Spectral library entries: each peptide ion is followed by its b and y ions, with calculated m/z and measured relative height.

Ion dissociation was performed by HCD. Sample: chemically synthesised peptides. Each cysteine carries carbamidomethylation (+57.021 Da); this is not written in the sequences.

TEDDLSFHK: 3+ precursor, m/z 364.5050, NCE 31
142.589: 123 "y2^2"
147.113: 10000 "y1"
216.124: 578 "y3^2"
231.098: 2517 "b2"
259.640: 442 "y4^2"
284.172: 2522 "y2"
316.182: 972 "y5^2"
373.695: 1379 "y6^2"
431.209: 1045 "y7^2"
431.240: 1263 "y3"
461.151: 1248 "b4"
473.201: 45 "b8^2"
495.730: 191 "y8^2"
518.272: 4875 "y4"
574.235: 49 "b5"
631.356: 962 "y5"
661.268: 47 "b6"
746.383: 493 "y6"
861.410: 210 "y7"

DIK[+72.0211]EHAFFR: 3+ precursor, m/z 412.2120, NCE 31
175.119: 2067 "y1"
229.118: 761 "b2"
235.132: 66 "y3^2"
270.650: 42 "y4^2"
322.187: 1652 "y2"
339.180: 4177 "y5^2"
348.172: 42 "b5^2"
403.701: 983 "y6^2"
429.234: 170 "b3"
457.224: 14 "b7^2"
469.256: 2008 "y3"
503.759: 10000 "y7^2"
540.293: 3403 "y4"
558.277: 27 "b4"
560.301: 471 "y8^2"
677.352: 2563 "y5"
695.336: 67 "b5"
766.373: 4 "b6"
806.394: 959 "y6"
1006.510: 44 "y7"

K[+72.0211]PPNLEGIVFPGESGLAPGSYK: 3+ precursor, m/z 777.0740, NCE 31
147.113: 2457 "y1"
298.176: 1222 "b2"
310.176: 1278 "y2"
311.682: 351 "b5^2"
376.203: 999 "b6^2"
395.229: 1076 "b3"
404.714: 962 "b7^2"
454.230: 829 "y4"
461.256: 2717 "b8^2"
509.272: 706 "b4"
533.264: 410 "y11^2"
551.282: 10000 "y5"
581.791: 988 "y12^2"
622.320: 1339 "y6"
622.356: 1750 "b5"
655.325: 2009 "y13^2"
735.404: 2065 "y7"
751.398: 801 "b6"
761.401: 1195 "y15^2"
769.398: 236 "b14^2"
792.425: 901 "y8"
808.420: 3474 "b7"
854.451: 87 "b16^2"
879.457: 2449 "y9"
921.504: 5435 "b8"
1008.500: 1229 "y10"
1010.523: 139 "b20^2"
1020.572: 2549 "b9"
1065.521: 1942 "y11"
1162.574: 5234 "y12"
1167.641: 1307 "b10"
1309.642: 522 "y13"

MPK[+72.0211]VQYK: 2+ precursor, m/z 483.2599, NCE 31
147.113: 1584 "y1"
229.101: 299 "b2"
269.155: 23 "y4^2"
310.176: 933 "y2"
328.675: 10 "b5^2"
369.213: 122 "y5^2"
410.207: 52 "b6^2"
417.740: 10000 "y6^2"
429.217: 1038 "b3"
438.235: 718 "y3"
528.285: 355 "b4"
537.303: 1422 "y4"
656.344: 280 "b5"
737.419: 2059 "y5"
819.407: 72 "b6"
834.472: 4507 "y6"

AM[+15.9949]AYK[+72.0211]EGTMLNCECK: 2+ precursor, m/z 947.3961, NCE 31
147.113: 1603 "y1"
219.080: 9292 "b2"
290.117: 10000 "b3"
420.184: 1664 "b7^2"
436.186: 116 "y3"
453.180: 2683 "b4"
596.217: 115 "y4"
653.296: 773 "b5"
710.260: 2065 "y5"
782.339: 2426 "b6"
823.344: 165 "y6"
839.360: 826 "b7"
940.408: 166 "b8"
1055.432: 456 "y8"

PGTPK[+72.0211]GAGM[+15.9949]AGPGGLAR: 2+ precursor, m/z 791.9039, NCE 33
155.081: 1207 "b2"
175.119: 3967 "y1"
246.156: 290 "y2"
256.129: 386 "b3"
353.182: 10000 "b4"
973.488: 1342 "y11"
1030.510: 7612 "y12"
1110.525: 449 "b12"

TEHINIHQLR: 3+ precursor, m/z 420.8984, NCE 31
175.119: 4152 "y1"
208.634: 32 "y3^2"
231.098: 2574 "b2"
277.164: 2926 "y4^2"
288.203: 2016 "y2"
298.145: 621 "b5^2"
333.706: 594 "y5^2"
354.687: 168 "b6^2"
368.156: 1732 "b3"
390.727: 2327 "y6^2"
416.262: 6742 "y3"
423.217: 51 "b7^2"
447.269: 3394 "y7^2"
481.241: 691 "b4"
487.246: 432 "b8^2"
515.799: 10000 "y8^2"
553.320: 5668 "y4"
580.320: 898 "y9^2"
595.283: 1887 "b5"
666.405: 1207 "y5"
708.367: 1008 "b6"
780.448: 5519 "y6"
845.426: 280 "b7"
893.532: 2152 "y7"
1086.569: 60 "b9"

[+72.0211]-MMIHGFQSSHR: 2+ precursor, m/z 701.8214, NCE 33
175.119: 4167 "y1"
312.178: 593 "y2"
399.210: 389 "y3"
448.193: 708 "b3"
478.228: 5767 "y8^2"
486.242: 1099 "y4"
534.770: 697 "y9^2"
614.300: 1257 "y5"
761.369: 1593 "y6"
818.390: 10000 "y7"
955.449: 7188 "y8"
1068.533: 1727 "y9"

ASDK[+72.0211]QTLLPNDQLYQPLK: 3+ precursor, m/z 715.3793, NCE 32
147.113: 8447 "y1"
260.197: 1442 "y2"
352.167: 399 "b6^2"
357.250: 10000 "y3"
408.709: 1238 "b7^2"
465.251: 205 "b8^2"
474.219: 3794 "b4"
602.278: 2177 "b5"
608.322: 8691 "y10^2"
648.372: 736 "y5"
664.864: 573 "y11^2"
703.326: 2163 "b6"
761.456: 3992 "y6"
816.410: 1785 "b7"
889.514: 2393 "y7"
894.444: 1160 "b15^2"
929.494: 986 "b8"
999.513: 815 "b17^2"
1004.541: 3721 "y8"
1026.547: 488 "b9"
1118.584: 944 "y9"
1215.637: 5562 "y10"

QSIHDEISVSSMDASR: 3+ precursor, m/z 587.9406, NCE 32
175.119: 6777 "y1"
216.098: 763 "b2"
262.151: 460 "y2"
329.182: 10000 "b3"
333.188: 837 "y3"
448.215: 397 "y4"
666.288: 544 "y6"
753.320: 3894 "y7"
852.388: 390 "y8"
910.427: 621 "b8"

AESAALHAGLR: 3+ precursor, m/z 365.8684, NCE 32
175.119: 4434 "y1"
201.087: 4353 "b2"
277.164: 6733 "y5^2"
288.119: 650 "b3"
288.203: 372 "y2"
333.706: 3167 "y6^2"
345.224: 2908 "y3"
359.156: 394 "b4"
369.224: 3735 "y7^2"
404.743: 1934 "y8^2"
416.262: 6094 "y4"
448.259: 10000 "y9^2"
461.243: 15 "b10^2"
512.780: 1040 "y10^2"
553.320: 8901 "y5"
666.405: 2440 "y6"
737.442: 2413 "y7"
808.479: 502 "y8"
895.511: 19 "y9"

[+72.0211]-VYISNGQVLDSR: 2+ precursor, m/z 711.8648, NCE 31
175.119: 2788 "y1"
262.151: 7061 "y2"
335.160: 9473 "b2"
377.178: 1907 "y3"
448.244: 1454 "b3"
488.246: 62 "y9^2"
535.276: 811 "b4"
589.330: 1559 "y5"
649.319: 177 "b5"
706.341: 573 "b6"
717.389: 347 "y6"
774.410: 3428 "y7"
888.453: 3752 "y8"
933.468: 298 "b8"
975.485: 10000 "y9"
1046.552: 23 "b9"
1088.569: 1685 "y10"
1251.633: 622 "y11"

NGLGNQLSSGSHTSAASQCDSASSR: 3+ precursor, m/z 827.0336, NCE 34
172.072: 10000 "b2"
175.119: 3340 "y1"
285.156: 6626 "b3"
349.183: 1265 "y3"
507.252: 7979 "y5"
622.279: 2732 "y6"
732.810: 1247 "y14^2"
782.310: 5269 "y7"
848.353: 3064 "y17^2"
891.869: 3901 "y18^2"
910.368: 1765 "y8"
948.411: 3247 "y19^2"
997.400: 7949 "y9"
1068.438: 4412 "y10"
1097.973: 4780 "y22^2"
1139.475: 3267 "y11"
1226.507: 5620 "y12"
1327.554: 6196 "y13"

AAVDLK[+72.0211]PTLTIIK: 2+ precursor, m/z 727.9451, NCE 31
143.081: 2600 "b2"
147.113: 1743 "y1"
242.150: 1060 "b3"
260.197: 421 "y2"
357.177: 2424 "b4"
373.281: 375 "y3"
384.219: 181 "b7^2"
393.260: 89 "y7^2"
470.261: 873 "b5"
474.329: 891 "y4"
493.318: 450 "y8^2"
549.860: 78 "y9^2"
587.413: 277 "y5"
598.350: 22 "b11^2"
656.908: 70 "y11^2"
670.377: 499 "b6"
688.460: 208 "y6"
785.513: 10000 "y7"
868.477: 67 "b8"
985.629: 3826 "y8"
1098.713: 638 "y9"
1213.740: 2136 "y10"
1312.809: 44 "y11"
1383.846: 38 "y12"